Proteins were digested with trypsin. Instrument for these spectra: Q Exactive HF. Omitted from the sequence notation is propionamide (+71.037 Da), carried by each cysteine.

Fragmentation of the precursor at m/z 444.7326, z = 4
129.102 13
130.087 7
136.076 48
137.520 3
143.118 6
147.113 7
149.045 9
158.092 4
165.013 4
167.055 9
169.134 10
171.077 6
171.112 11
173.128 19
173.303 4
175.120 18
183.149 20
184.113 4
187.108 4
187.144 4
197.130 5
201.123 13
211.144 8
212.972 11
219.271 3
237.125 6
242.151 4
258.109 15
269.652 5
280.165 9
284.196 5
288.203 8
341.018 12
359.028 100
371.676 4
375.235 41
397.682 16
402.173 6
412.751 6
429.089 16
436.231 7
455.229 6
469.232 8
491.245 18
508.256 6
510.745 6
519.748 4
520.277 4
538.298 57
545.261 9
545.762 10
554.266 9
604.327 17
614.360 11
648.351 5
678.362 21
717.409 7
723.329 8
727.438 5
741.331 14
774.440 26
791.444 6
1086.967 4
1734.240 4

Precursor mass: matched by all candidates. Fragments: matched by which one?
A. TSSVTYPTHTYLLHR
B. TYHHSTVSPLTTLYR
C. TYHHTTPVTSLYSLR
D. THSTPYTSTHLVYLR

TYHHTTPVTSLYSLR, labeled C. The matched b and y ions number 1 for A, 2 for B, 9 for C and 2 for D.

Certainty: almost certain, 99%
Identified fragments: y4 = 538.30, imm Y = 136.08, y3 = 375.24, y1 = 175.12, b6 = 741.33, b10-18^2 = 554.27, b8^2 = 469.23, y2 = 288.20, b6-18 = 723.33, a2 = 237.13, b3 = 402.17, b9-18^2 = 510.75, y4^2 = 269.65, b9^2 = 519.75, y1-17 = 158.09